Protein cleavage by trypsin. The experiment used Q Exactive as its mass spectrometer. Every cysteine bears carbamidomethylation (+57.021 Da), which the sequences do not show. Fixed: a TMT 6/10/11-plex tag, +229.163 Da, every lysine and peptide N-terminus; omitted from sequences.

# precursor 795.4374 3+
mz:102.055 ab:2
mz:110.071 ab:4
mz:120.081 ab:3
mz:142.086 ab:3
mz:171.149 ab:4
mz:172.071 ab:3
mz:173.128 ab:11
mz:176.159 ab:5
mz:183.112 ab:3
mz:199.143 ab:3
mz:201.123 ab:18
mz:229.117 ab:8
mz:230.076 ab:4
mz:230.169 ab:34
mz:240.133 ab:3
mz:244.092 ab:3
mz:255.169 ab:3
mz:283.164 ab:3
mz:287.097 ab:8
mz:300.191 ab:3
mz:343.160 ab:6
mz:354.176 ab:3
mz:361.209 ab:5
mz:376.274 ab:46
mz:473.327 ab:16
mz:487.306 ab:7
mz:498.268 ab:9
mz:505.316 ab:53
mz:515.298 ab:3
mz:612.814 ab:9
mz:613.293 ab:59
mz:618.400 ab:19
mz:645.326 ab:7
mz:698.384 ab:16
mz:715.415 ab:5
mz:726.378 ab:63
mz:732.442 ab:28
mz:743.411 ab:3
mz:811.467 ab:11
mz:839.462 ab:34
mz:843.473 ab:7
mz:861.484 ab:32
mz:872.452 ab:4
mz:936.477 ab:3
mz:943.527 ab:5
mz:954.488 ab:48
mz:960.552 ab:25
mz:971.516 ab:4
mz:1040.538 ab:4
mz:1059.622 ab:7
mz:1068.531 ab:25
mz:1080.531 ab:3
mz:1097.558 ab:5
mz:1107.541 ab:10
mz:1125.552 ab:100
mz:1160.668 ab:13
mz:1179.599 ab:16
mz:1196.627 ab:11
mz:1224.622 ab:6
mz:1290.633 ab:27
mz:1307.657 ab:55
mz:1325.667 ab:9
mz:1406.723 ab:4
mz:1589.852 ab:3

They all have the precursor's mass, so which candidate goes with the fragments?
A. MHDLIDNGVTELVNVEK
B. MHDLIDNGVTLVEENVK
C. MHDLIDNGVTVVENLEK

MHDLIDNGVTVVENLEK, labeled C.

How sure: 0.99
Annotated peaks: y1 at 376.274; y2 at 505.316; y3 at 618.400; y4 at 732.442; y5 at 861.484; y6 at 960.552; y7 at 1059.622; y8 at 1160.668; b1 at 361.209; b2 at 498.268; b3 at 613.293; b4 at 726.378; b5 at 839.462; b6 at 954.488; b7 at 1068.531; b8 at 1125.552; b9 at 1224.622; b9 2+ at 612.814; b10 at 1325.667; y2-H2O at 487.306; y4-NH3 at 715.415; y5-H2O at 843.473; y6-NH3 at 943.527; b6-H2O at 936.477; b8-H2O at 1107.541; b10-H2O at 1307.657; b11-H2O at 1406.723; a4 at 698.384; a5 at 811.467; a7 at 1040.538; a8 at 1097.558; a9 at 1196.627; int(VV-CO) at 171.149; int(NG) at 172.071; int(VT-CO) at 173.128; int(VT-H2O) at 183.112; int(VV) at 199.143; int(VT) at 201.123; int(DL) at 229.117; int(DN) at 230.076; int(EN) at 244.092; int(DNG) at 287.097; int(VTV) at 300.191; int(IDN) at 343.160; immonium E at 102.055; immonium H at 110.071; cleaved tag at 230.169